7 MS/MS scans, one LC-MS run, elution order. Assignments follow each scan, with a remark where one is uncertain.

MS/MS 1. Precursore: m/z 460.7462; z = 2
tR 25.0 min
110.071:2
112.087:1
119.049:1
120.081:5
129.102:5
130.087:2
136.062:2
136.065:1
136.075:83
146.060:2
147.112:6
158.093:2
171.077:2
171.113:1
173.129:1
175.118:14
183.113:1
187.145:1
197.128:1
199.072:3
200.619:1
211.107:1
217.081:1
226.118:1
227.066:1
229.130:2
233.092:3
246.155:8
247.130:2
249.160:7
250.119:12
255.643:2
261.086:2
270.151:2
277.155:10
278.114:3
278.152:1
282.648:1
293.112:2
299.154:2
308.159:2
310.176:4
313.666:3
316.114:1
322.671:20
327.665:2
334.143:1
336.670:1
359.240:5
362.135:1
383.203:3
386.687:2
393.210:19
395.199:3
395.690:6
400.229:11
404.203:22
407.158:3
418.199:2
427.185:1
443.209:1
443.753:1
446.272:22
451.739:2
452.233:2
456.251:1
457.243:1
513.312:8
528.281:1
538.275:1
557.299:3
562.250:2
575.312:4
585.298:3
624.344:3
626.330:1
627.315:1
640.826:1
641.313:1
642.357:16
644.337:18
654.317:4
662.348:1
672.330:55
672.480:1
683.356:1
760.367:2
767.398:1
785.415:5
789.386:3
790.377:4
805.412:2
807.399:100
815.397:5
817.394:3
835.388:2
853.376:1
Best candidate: LYS[Dehydrated]ESLAR
Conf.: 85%
Could also be: LYSE[Dehydrated]SLAR (5%)
The fragments leave the site open.
Elemental formula: C41H65N11O13 | Calculated monoisotopic mass: 919.4763 Da | Bond coverage: 7 of 7 | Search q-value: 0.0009 | Neutral mass: 919.478 Da | Residues the ladder does not order: none
Fragment annotation (best match): 175.118 -> y1; 246.155 -> y2; 359.240 -> y3; 446.272 -> y4; 575.312 -> y5; 644.337 -> y6; 322.671 -> y6 2+; 807.399 -> y7; 404.203 -> y7 2+; 277.155 -> b2; 562.250 -> b5; 158.093 -> y1-NH3; 229.130 -> y2-NH3; 557.299 -> y5-H2O; 626.330 -> y6-H2O; 627.315 -> y6-NH3; 313.666 -> y6-H2O 2+; 789.386 -> y7-H2O; 790.377 -> y7-NH3; 395.199 -> y7-H2O 2+; 395.690 -> y7-NH3 2+; 249.160 -> a2; 451.739 -> precursor-H2O 2+; 452.233 -> precursor-NH3 2+; 171.077 -> internal-S[Dehydrated]E-CO; 199.072 -> internal-S[Dehydrated]E; 217.081 -> internal-ES; 233.092 -> internal-YS[Dehydrated]; 362.135 -> internal-YS[Dehydrated]E; 112.087 -> Imm-R-NH3; 136.075 -> Imm-Y

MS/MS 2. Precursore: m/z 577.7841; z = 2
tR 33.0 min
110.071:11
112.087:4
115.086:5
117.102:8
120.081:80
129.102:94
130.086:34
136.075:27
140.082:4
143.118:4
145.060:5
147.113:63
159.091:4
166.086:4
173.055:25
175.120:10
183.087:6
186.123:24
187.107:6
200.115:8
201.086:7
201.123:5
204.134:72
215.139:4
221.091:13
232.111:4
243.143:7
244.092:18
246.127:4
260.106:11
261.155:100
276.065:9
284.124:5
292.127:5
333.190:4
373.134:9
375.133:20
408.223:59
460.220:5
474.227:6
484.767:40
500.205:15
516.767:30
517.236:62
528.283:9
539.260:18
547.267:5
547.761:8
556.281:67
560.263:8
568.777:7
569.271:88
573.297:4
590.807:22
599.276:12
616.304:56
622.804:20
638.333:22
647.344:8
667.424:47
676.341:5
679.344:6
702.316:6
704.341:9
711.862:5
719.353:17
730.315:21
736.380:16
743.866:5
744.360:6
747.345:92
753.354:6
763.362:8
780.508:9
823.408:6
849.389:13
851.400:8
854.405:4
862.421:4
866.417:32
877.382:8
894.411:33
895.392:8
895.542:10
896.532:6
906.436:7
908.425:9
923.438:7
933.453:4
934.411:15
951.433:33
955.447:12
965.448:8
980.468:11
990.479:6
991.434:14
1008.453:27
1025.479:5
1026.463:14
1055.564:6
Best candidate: [Carbamyl]-RTTDVMFGGK
Conf.: 90%
Could also be: nothing close
Elemental formula: C48H79N15O16S | Calculated monoisotopic mass: 1153.5550 Da | Bond coverage: 9 of 9 | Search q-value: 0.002 | Source protein: S-adenosylhomocysteine hydrolase-like protein 1 (AHCYL1, O43865) | Neutral mass: 1153.554 Da | Residues the ladder does not order: none
Fragment annotation: 147.113 -> y1; 204.134 -> y2; 261.155 -> y3; 408.223 -> y4; 539.260 -> y5; 638.333 -> y6; 753.354 -> y7; 854.405 -> y8; 955.447 -> y9; 200.115 -> b1; 517.236 -> b4; 616.304 -> b5; 747.345 -> b6; 894.411 -> b7; 951.433 -> b8; 1008.453 -> b9; 129.102 -> y1-H2O; 130.086 -> y1-NH3; 186.123 -> y2-H2O; 187.107 -> y2-NH3; 243.143 -> y3-H2O; 500.205 -> b4-NH3; 599.276 -> b5-NH3; 730.315 -> b6-NH3; 877.382 -> b7-NH3; 934.411 -> b8-NH3; 991.434 -> b9-NH3; 719.353 -> a6; 866.417 -> a7; 923.438 -> a8; 568.777 -> precursor-H2O 2+; 569.271 -> precursor-NH3 2+; 112.087 -> Imm-R-NH3; 120.081 -> Imm-F

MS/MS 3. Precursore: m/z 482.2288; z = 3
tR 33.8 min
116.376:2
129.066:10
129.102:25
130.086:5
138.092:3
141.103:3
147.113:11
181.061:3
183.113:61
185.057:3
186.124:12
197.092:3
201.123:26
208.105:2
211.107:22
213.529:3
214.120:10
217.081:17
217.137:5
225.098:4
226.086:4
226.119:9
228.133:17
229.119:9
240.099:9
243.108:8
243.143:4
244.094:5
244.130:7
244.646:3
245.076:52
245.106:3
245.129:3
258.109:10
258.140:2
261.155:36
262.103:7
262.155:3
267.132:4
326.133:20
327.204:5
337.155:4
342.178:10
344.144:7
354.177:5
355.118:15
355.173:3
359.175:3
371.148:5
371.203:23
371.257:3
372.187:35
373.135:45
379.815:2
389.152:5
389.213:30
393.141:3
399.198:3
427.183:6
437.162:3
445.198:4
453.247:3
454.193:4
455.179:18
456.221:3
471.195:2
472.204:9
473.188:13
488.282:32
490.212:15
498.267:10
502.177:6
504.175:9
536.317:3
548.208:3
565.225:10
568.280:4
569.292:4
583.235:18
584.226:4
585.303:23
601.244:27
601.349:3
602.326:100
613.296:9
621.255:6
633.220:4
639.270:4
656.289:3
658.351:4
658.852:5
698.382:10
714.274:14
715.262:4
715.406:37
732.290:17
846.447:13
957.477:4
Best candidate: unassigned
Neutral mass: 1443.665 Da

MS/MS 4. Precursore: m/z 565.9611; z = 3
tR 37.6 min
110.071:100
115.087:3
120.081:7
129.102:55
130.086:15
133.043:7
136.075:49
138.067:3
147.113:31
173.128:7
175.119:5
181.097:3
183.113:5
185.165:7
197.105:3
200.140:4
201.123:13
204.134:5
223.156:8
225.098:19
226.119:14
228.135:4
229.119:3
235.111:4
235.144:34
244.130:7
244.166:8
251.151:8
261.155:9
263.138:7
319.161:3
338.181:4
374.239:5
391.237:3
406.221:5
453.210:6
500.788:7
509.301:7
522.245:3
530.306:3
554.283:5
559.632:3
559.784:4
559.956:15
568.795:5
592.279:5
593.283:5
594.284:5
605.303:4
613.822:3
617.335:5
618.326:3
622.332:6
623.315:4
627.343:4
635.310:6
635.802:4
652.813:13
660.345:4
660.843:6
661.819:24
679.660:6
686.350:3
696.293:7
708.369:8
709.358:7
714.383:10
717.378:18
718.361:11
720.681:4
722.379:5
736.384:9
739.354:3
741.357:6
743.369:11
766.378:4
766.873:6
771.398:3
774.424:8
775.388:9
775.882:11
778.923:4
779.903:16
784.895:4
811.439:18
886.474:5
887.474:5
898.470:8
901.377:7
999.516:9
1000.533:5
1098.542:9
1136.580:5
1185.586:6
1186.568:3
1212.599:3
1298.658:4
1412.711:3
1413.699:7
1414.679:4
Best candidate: VYPTVHTSPPPEMLK
Conf.: 99%
Could also be: nothing close
Elemental formula: C78H122N18O22S | Calculated monoisotopic mass: 1694.8702 Da | Bond coverage: 10 of 14 | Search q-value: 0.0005 | Source protein: Voltage-dependent T-type calcium channel subunit alpha (Cacna1g, Q5SUF7) | Neutral mass: 1694.861 Da | Residues the ladder does not order: V1-Y2, P3-T4, P11-E12, M13-L14
Fragment annotation: 147.113 -> y1; 391.237 -> y3; 617.335 -> y5; 714.383 -> y6; 811.439 -> y7; 406.221 -> y7 2+; 898.470 -> y8; 999.516 -> y9; 1136.580 -> y10; 568.795 -> y10 2+; 618.326 -> y11 2+; 717.378 -> y13 2+; 263.138 -> b2; 775.388 -> b14 2+; 129.102 -> y1-H2O; 130.086 -> y1-NH3; 559.784 -> y10-H2O 2+; 660.345 -> y12-NH3 2+; 708.369 -> y13-H2O 2+; 766.378 -> b14-H2O 2+; 235.144 -> a2; 559.956 -> precursor-H2O 3+; 173.128 -> internal-TV-CO; 183.113 -> internal-TV-H2O; 201.123 -> internal-TV; 623.315 -> internal-PTVHTS; 110.071 -> Imm-H; 136.075 -> Imm-Y; 660.843 -> y12-NH3 2+ 13C; 766.873 -> b14-H2O 2+ 13C; 775.882 -> b14 2+ 13C
Likely interfering peptide: HSLDQDLLREDLNK/3 at m/z 565.96, with 225.098 -> b2; 261.155 -> y2; 338.181 -> b3; 374.239 -> y3; 453.210 -> b4; 696.293 -> b6

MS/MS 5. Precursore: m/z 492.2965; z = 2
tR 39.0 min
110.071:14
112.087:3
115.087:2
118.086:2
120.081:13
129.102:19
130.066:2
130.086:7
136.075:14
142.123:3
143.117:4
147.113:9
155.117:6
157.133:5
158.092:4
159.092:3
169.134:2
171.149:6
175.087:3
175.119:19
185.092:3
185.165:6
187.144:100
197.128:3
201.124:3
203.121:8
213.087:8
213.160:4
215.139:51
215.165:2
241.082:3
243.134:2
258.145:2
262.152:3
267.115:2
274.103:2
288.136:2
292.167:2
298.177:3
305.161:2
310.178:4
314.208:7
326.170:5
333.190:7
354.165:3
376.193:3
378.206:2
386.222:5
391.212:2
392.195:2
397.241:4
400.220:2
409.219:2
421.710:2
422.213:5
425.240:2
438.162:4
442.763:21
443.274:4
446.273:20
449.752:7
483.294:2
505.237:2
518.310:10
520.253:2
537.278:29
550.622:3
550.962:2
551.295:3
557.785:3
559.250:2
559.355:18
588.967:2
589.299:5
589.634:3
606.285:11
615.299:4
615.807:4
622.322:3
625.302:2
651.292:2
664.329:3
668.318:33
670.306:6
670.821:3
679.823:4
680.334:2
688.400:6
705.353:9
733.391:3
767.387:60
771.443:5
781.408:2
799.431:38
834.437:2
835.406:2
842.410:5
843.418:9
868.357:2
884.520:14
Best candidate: VLT[Dehydrated]EIIASR
Conf.: 80%
Could also be: VLTE[Dehydrated]IIASR (5%)
The fragments leave the site open.
Neutral mass: 982.578 Da
Fragment annotation (best match): 175.119 -> y1; 262.152 -> y2; 333.190 -> y3; 446.273 -> y4; 559.355 -> y5; 688.400 -> y6; 771.443 -> y7; 386.222 -> y7 2+; 884.520 -> y8; 442.763 -> y8 2+; 213.160 -> b2; 425.240 -> b4; 158.092 -> y1-NH3; 185.165 -> a2; 483.294 -> precursor-H2O 2+; 112.087 -> Imm-R-NH3

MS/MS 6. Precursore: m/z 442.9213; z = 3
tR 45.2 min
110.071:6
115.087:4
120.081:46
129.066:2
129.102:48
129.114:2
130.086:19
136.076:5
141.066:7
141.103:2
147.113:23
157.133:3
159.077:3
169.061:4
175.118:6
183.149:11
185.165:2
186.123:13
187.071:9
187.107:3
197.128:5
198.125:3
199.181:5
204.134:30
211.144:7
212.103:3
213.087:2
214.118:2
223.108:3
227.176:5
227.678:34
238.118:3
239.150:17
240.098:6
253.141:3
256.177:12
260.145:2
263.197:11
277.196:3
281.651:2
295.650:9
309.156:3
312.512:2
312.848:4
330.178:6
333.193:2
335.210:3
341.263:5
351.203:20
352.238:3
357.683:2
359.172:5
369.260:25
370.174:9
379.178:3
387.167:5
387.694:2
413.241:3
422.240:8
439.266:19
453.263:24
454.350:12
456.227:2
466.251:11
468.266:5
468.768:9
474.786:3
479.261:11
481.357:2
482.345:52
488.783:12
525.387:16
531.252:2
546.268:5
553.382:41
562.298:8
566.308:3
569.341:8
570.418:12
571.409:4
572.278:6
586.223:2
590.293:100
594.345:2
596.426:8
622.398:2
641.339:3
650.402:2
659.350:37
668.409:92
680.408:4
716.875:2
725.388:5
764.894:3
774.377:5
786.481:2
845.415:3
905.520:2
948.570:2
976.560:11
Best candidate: VRLLADPT[Dehydrated]GAFGK
Conf.: 90%
Could also be: nothing close
Elemental formula: C61H99N17O16 | Calculated monoisotopic mass: 1325.7456 Da | Bond coverage: 11 of 12 | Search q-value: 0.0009 | Neutral mass: 1325.742 Da | Residues the ladder does not order: V1-R2
Fragment annotation: 147.113 -> y1; 204.134 -> y2; 351.203 -> y3; 422.240 -> y4; 479.261 -> y5; 562.298 -> y6; 281.651 -> y6 2+; 659.350 -> y7; 330.178 -> y7 2+; 774.377 -> y8; 387.694 -> y8 2+; 845.415 -> y9; 256.177 -> b2; 369.260 -> b3; 482.345 -> b4; 553.382 -> b5; 277.196 -> b5 2+; 668.409 -> b6; 905.520 -> b9; 453.263 -> b9 2+; 976.560 -> b10; 488.783 -> b10 2+; 129.102 -> y1-H2O; 130.086 -> y1-NH3; 186.123 -> y2-H2O; 187.107 -> y2-NH3; 333.193 -> y3-H2O; 641.339 -> y7-H2O; 379.178 -> y8-NH3 2+; 239.150 -> b2-NH3; 120.081 -> b2-NH3 2+; 352.238 -> b3-NH3; 650.402 -> b6-H2O; 341.263 -> a3; 454.350 -> a4; 525.387 -> a5; 129.066 -> internal-GA; 141.066 -> internal-T[Dehydrated]G; 159.077 -> internal-AD-CO; 187.071 -> internal-AD; 199.181 -> internal-LL-CO; 212.103 -> internal-T[Dehydrated]GA; 213.087 -> internal-DP; 227.176 -> internal-LL; 238.118 -> internal-PT[Dehydrated]G; 309.156 -> internal-PT[Dehydrated]GA; 359.172 -> internal-T[Dehydrated]GAF; 413.241 -> internal-LLAD; 456.227 -> internal-PT[Dehydrated]GAF; 129.114 -> Imm-R

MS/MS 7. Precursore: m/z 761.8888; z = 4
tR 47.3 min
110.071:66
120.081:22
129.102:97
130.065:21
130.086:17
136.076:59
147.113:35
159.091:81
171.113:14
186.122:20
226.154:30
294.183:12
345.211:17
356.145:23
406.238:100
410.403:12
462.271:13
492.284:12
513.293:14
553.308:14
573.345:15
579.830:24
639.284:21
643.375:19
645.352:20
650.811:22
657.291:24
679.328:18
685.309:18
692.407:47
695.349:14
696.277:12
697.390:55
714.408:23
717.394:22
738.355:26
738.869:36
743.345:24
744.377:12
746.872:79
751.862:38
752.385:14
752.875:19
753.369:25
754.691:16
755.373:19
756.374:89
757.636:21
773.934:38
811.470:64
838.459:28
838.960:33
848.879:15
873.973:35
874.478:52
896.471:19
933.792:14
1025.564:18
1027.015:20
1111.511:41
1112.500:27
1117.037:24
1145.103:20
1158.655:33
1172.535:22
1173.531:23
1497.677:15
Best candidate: EVQHYVPEEWAEYPKPIHPAGLQPTK as its M+1 isotope
Conf.: 99%
Could also be: nothing close
Elemental formula: C142H207N35O40 | Calculated monoisotopic mass: 3042.5240 Da | Bond coverage: 14 of 25 | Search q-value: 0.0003 | Source protein: G-protein coupled receptor 37-like 1 (Gpr37l1, Q99JG2) | Neutral mass: 3043.526 Da (M+1 peak) | Residues the ladder does not order: E1-Q3, H4-Y5, P7-E9, P14-K15, P16-H18, G21-Q23, P24-T25
Fragment annotation: 147.113 -> y1; 345.211 -> y3; 643.375 -> y6; 714.408 -> y7; 811.470 -> y8; 406.238 -> y8 2+; 1158.655 -> y11; 579.830 -> y11 2+; 692.407 -> y13 2+; 773.934 -> y14 2+; 838.459 -> y15 2+; 873.973 -> y16 2+; 896.471 -> y23 3+; 657.291 -> b5; 756.374 -> b6; 1111.511 -> b9; 1497.677 -> b12; 1117.037 -> b18 2+; 129.102 -> y1-H2O; 130.086 -> y1-NH3; 697.390 -> y7-NH3; 639.284 -> b5-H2O; 738.355 -> b6-H2O; 171.113 -> internal-GL; 226.154 -> internal-PK; 356.145 -> internal-PEE; 573.345 -> internal-PKPIH; 110.071 -> Imm-H; 136.076 -> Imm-Y; 159.091 -> Imm-W; 838.960 -> y15 2+ 13C; 874.478 -> y16 2+ 13C

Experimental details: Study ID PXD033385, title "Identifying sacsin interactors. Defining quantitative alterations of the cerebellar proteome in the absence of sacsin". The study's record names Homo sapiens and Mus musculus. Sample conditions: strain: C57BL/6; material: cerebellum; genotype: wild type; extract: whole tissue lysate (8 M urea); method: Orbitrap Exploris 480. Digestion enzyme: trypsin. Fragmentation was carried out by HCD.